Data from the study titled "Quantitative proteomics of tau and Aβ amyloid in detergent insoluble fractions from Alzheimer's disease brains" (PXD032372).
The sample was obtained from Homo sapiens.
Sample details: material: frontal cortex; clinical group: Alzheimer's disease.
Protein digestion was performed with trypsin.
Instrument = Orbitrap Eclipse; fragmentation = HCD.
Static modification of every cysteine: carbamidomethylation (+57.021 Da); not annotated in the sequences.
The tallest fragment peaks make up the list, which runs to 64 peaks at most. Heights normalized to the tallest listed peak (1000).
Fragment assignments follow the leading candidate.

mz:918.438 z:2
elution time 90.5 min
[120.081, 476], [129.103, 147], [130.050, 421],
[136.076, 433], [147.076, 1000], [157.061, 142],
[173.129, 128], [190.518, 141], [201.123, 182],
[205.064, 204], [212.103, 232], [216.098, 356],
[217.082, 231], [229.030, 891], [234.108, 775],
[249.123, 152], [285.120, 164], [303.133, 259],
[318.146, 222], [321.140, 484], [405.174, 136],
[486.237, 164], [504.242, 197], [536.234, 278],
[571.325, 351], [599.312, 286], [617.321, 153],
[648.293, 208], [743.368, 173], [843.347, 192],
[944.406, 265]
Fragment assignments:
* 147.076 = y(1) +Q
* 234.108 = y(2) +S
* 321.140 = y(3) +S
* 536.234 = y(5) +SQ
* 843.347 = y(8) +SGY
* 201.123 = b(2) +LS
* 130.050 = y(1)-NH3
* 216.098 = y(2)-H2O
* 217.082 = y(2)-NH3
* 303.133 = y(3)-H2O
* 173.129 = a(2)
* 249.123 = int FT
* 120.081 = F immonium
* 136.076 = Y immonium
Proposed peptide: LSFTSVGSITSGYSQSSQ
Conf.: strong
Other possibilities: -
Mods: none
Molecular formula: C78H122N20O31
Calculated monoisotopic mass: 1834.8585 Da
Matched intensity: 57%
Cleavages seen: 6 of 17
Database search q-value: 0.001
Residues the ladder does not order: L1-S2, F3-T10, S11-Y13, S14-Q15